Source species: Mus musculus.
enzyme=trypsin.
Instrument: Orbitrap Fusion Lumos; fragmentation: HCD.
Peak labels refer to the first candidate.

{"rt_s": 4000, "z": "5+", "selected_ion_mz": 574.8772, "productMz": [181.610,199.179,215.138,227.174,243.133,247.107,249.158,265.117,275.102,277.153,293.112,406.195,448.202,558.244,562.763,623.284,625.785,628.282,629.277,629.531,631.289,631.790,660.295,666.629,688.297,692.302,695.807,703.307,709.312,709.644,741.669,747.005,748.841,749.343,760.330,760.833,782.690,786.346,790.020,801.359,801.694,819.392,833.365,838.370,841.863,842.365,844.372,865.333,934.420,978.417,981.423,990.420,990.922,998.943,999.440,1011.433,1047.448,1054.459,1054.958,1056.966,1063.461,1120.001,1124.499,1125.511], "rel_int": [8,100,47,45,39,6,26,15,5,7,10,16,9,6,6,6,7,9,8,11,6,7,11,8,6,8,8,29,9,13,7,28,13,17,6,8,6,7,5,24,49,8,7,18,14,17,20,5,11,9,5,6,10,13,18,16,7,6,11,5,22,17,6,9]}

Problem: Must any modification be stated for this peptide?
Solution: Yes, the following: carbamidomethylation on K9.

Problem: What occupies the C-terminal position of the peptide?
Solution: The residue is lysine (K).

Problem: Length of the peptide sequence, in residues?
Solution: The peptide is 22 residues long.

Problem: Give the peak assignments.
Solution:
y4 448.202
y8 1011.433
y9^2 562.763
y10^2 631.289
y11^2 695.807
y12^2 760.330
y13^2 841.863
y14^2 934.420
y14^3 623.284
y15^2 998.943
y16^2 1063.461
y16^3 709.312
y17^2 1120.001
y17^3 747.005
y18^3 801.359
y19^3 844.372
b2 227.174
y15-NH3^2 990.420
y16-H2O^2 1054.459
y16-NH3^2 1054.958
a2 199.179
internal LE-CO 215.138
internal LE 243.133
internal YL-CO 249.158
internal EY-CO 265.117
internal EY-H2O 275.102
internal YL 277.153
internal EY 293.112
internal LEY 406.195
y10^2+i 631.790
y16^3+i 709.644
y12^2+i 760.833
y18^3+i 801.694
y13^2+i 842.365
y15-NH3^2+i 990.922
y15^2+i 999.440

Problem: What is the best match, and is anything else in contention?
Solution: LLLEYLEEK[+57.0215]YEEHLYERDEGDK [85%]